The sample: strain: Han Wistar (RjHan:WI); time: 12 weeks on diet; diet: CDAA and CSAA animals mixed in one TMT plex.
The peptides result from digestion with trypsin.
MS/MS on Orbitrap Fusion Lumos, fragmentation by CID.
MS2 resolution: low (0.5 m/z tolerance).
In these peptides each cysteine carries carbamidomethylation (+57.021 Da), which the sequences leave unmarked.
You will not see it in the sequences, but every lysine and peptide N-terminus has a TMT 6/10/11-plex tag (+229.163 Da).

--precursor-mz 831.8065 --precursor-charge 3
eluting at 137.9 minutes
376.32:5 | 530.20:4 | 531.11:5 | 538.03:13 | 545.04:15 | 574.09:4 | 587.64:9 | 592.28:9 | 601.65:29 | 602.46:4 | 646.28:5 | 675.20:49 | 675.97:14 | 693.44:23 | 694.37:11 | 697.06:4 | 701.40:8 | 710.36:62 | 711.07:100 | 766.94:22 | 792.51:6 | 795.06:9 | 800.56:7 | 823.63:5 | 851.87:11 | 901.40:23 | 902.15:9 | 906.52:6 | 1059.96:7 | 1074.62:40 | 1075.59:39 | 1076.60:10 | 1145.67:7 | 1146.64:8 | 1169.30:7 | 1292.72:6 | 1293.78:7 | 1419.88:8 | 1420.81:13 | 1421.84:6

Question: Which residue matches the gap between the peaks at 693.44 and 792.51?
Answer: The step is 99.07; valine (V) has residue mass 99.07 and matches it.

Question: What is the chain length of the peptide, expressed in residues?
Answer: Residue count: 17.

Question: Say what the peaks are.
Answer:
ion	m/z
y1	376.32
y8^2	538.03
b6^2	545.04
b1	587.64
y3	592.28
b7^2	601.65
b8^2	675.20
y4	693.44
y4 M+1	694.37
b9-18^2	701.40
b9^2	710.36
y5	792.51
b12^2	851.87
b13^2	901.40
y6	906.52
b16^2	1059.96
y8	1074.62
y9	1145.67
y10	1292.72
b9	1419.88

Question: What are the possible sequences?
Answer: {"KLGGNCIFAPANVTSEK": 0.99}

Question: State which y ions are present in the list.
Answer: y1, y3, y4, y5, y6, y8, y9 and y10.

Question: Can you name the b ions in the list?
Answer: b1, b6, b7, b8, b9, b12, b13 and b16.